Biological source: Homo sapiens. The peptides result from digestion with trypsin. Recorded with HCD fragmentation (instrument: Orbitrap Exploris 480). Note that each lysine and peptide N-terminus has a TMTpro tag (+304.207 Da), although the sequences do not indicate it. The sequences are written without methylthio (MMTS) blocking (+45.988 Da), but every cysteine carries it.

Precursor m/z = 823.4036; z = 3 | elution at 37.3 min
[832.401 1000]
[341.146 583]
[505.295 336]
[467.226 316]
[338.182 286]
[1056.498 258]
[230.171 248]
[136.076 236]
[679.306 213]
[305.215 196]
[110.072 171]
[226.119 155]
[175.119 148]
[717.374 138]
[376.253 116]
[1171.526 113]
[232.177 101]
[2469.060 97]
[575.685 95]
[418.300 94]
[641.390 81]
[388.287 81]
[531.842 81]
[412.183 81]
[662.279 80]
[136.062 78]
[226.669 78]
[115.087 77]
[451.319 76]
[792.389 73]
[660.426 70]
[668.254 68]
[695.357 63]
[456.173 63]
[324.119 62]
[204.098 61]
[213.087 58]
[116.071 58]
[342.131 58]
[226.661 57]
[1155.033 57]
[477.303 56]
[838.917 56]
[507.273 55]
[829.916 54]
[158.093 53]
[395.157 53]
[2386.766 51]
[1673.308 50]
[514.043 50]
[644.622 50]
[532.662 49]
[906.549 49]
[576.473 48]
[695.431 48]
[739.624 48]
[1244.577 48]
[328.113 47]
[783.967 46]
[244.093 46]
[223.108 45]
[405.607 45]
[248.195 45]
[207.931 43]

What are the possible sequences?
SDENKDDYTIPDEYR
Match probability: 99%
Next best: none

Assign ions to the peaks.
y1+ 175.119 | y2+ 338.182 | y3+ 467.226 | y5+ 679.306 | y6+ 792.389 | y8+ 1056.498 | y9+ 1171.526 | b2+ 507.273 | b9++ 838.917 | y1-NH3+ 158.093 | y5-NH3+ 662.279 | b9-H2O++ 829.916 | int(PDE-H2O) 324.119 | int(PDE) 342.131 | Y immonium 136.076 | cleaved tag 305.215

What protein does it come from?
Matrin-3 (MATR3, P43243), residues 766 to 780.

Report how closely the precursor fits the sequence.
Error -4.5 ppm vs. calculated m/z 823.4073.